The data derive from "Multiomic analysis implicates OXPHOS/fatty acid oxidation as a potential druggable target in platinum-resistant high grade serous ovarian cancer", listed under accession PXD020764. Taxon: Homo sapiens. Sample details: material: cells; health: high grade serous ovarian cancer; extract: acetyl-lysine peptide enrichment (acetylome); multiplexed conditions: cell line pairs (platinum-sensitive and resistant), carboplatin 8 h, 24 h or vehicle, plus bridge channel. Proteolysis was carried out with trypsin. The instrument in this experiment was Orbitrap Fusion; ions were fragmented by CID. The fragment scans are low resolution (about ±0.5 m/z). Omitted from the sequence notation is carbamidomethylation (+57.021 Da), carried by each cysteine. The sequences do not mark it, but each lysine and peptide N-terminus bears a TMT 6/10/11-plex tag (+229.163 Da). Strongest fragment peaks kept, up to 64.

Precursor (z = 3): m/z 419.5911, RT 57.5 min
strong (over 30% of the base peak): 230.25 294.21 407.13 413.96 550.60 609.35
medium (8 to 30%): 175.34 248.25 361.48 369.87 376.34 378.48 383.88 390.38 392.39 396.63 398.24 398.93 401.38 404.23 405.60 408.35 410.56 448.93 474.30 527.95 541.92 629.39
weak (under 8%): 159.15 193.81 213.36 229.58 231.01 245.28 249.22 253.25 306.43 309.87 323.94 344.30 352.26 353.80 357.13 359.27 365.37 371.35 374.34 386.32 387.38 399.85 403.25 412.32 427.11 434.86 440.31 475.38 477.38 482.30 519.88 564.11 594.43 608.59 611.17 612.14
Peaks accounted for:
mz,ion
413.96,precursor-H2O(3+)
448.93,b5(2+)
541.92,b6(2+)
392.39,b4(2+)
474.30,y3
629.39,b3-NH3
175.34,y1
386.32,b1
159.15,W immonium
475.38,y3 13C
Top hit: RIFHLWR, probability 0.90
Theoretical neutral mass: 1255.7505 Da; Precursor error: +0.8 ppm; Protein: Unconventional myosin-Ib (MYO1B, O43795); Species: Homo sapiens